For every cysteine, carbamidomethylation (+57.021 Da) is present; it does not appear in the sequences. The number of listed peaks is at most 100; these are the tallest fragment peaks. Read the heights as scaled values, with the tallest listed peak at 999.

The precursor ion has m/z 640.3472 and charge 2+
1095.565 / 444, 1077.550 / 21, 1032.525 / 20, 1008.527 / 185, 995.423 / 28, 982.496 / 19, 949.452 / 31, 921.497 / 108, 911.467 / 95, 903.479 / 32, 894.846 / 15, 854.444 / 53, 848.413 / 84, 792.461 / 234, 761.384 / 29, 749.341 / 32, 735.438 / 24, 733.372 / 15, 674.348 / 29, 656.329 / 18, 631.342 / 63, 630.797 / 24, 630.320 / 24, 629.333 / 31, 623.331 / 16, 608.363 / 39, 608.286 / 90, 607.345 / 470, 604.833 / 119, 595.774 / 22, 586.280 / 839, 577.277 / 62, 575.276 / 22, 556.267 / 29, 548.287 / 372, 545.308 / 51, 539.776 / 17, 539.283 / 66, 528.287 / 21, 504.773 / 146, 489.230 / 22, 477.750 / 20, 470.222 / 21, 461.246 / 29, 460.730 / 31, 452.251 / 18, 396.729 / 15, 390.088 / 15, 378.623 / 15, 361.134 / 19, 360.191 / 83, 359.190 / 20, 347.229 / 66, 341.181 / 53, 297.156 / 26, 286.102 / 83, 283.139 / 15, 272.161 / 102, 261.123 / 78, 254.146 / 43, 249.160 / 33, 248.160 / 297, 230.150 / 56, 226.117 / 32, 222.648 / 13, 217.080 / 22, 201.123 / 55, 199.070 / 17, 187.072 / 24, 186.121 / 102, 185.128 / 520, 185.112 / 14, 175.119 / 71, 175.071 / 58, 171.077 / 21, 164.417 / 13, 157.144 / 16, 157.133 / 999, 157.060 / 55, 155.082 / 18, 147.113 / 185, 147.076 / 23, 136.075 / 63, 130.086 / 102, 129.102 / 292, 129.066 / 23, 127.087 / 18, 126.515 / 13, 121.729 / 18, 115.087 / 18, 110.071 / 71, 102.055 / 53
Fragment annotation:
m/z 147.113: y1 +K
m/z 248.160: y2 +T
m/z 347.229: y3 +V
m/z 607.345: y5 +PY
m/z 735.438: y6 +K
m/z 792.461: y7 +G
m/z 396.729: y7^2
m/z 921.497: y8 +E
m/z 1008.527: y9 +S
m/z 504.773: y9^2
m/z 1095.565: y10 +S
m/z 548.287: y10^2
m/z 604.833: y11^2 +L
m/z 185.128: b2 +AL
m/z 272.161: b3 +S
m/z 359.190: b4 +S
m/z 1032.525: b10
m/z 129.102: y1-H2O
m/z 130.086: y1-NH3
m/z 230.150: y2-H2O
m/z 452.251: y8-H2O^2
m/z 1077.550: y10-H2O
m/z 539.283: y10-H2O^2
m/z 539.776: y10-NH3^2
m/z 254.146: b3-H2O
m/z 341.181: b4-H2O
m/z 470.222: b5-H2O
m/z 656.329: b7-NH3
m/z 157.133: a2
m/z 631.342: precursor-H2O^2
m/z 147.076: int(SS-CO)
m/z 157.060: int(SS-H2O)
m/z 175.071: int(SS)
m/z 186.121: int(GK)
m/z 187.072: int(EG)
m/z 199.070: int(SE-H2O)
m/z 201.123: int(LS)
m/z 217.080: int(SE)
m/z 261.123: int(PY)
m/z 360.191: int(PYV)
m/z 361.134: int(SSEG)
m/z 102.055: imm. E
m/z 136.075: imm. Y
First choice: ALSSEGKPYVTK
Certainty: secure
Other candidates: n/a
PTMs: none | Chemical formula: C57H94N14O19 | Monoisotopic mass: 1278.6820 Da | Backbone bonds with an ion: 10 of 11 | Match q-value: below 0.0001 | Protein: Spectrin alpha chain, non-erythrocytic 1 (SPTAN1, Q13813) | Location: 2415-2426 | Taxon: Homo sapiens | Measured neutral mass: 1278.680 Da | Order not fixed by the main ion series: P8-Y9

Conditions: In terms of species, the sample is from Homo sapiens. The sample: material: tumor tissue; clinical group: papillary craniopharyngioma. Digestion enzyme: trypsin. Instrument: Q Exactive Plus, HCD.